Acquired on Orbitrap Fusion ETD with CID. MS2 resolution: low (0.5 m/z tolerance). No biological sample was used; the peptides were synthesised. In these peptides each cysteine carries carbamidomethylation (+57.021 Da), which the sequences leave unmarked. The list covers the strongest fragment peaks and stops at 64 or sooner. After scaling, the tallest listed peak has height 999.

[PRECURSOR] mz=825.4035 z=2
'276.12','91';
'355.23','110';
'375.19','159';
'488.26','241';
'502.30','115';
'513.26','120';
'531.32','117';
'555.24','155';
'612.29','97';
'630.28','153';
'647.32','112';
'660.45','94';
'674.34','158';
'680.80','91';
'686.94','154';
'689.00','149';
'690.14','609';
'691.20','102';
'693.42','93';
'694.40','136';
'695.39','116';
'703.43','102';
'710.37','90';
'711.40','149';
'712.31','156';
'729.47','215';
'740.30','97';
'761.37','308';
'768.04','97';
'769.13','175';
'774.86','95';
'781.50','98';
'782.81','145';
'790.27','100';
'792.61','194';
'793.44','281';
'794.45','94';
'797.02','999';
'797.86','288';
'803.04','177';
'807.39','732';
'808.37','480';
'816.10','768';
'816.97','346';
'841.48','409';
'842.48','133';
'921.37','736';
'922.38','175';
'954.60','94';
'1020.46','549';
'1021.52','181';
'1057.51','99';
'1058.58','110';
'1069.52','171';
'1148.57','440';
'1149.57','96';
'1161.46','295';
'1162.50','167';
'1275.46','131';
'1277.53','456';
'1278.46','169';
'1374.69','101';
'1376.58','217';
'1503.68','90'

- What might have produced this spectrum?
    WSVEQVCSWLVEK (prob. 0.99)

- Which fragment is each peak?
  816.10 -> prec-18^2+, 921.37 -> y7, 1020.46 -> y8, 1277.53 -> y10, 1148.57 -> y9, 761.37 -> y6, 488.26 -> y4, 1376.58 -> y11, 1021.52 -> y8 isotope, 922.38 -> y7 isotope, 1278.46 -> y10 isotope, 375.19 -> y3, 674.34 -> y5, 712.31 -> b6-17, 630.28 -> b5, 689.00 -> y11^2+, 1275.46 -> b10, 355.23 -> b3-18, 1374.69 -> b11, 612.29 -> b5-18, 1149.57 -> y9 isotope, 276.12 -> y2, 1503.68 -> b12

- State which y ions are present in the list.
  y2, y3, y4, y5, y6, y7, y8, y9, y10 and y11.

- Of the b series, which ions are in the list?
  b5, b10, b11 and b12.

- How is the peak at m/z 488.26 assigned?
  The peak at m/z 488.26 belongs to y4, i.e. the last 4 residues (LVEK), charge 1+.